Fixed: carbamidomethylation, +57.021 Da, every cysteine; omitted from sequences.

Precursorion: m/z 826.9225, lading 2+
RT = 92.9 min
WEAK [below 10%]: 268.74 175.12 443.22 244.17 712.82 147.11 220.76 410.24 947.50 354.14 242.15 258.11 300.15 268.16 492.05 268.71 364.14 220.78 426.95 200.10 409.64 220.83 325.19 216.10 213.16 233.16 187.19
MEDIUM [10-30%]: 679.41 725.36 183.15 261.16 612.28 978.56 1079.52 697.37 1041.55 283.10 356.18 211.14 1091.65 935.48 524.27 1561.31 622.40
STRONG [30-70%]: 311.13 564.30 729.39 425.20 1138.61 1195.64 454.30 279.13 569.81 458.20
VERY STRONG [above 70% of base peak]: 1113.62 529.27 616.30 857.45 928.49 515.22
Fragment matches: y1 (175.12), y4 (529.27), y5 (616.30), y6 (729.39), y7 (857.45), y8 (928.49), y9 (1041.55), y10 (1138.61), y10²⁺ (569.81), y11 (1195.64), b3 (311.13), b4 (458.20), b5 (515.22), b6 (612.28), b7 (725.36), a7 (697.37), internal PL-CO (183.15), internal AQ (200.10), internal PL (211.14), internal QL (242.15), internal QE (258.11), internal GPL (268.16), internal PLAQ (410.24)
Best candidate: (pyro)-QAQFGPLAQLSPQER
Probability correct: 0.99
Monoisotopic mass: 1651.8318 Da
Precursor mass error: -0.8 ppm
Explained intensity: 59%

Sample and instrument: The sample was prepared from Homo sapiens. Sample conditions: strain: NB4; material: cells; medium: RPMI-1640; method: label-free nanoLC-MS/MS, Q Exactive, Top10 HCD. The fragmentation method was HCD.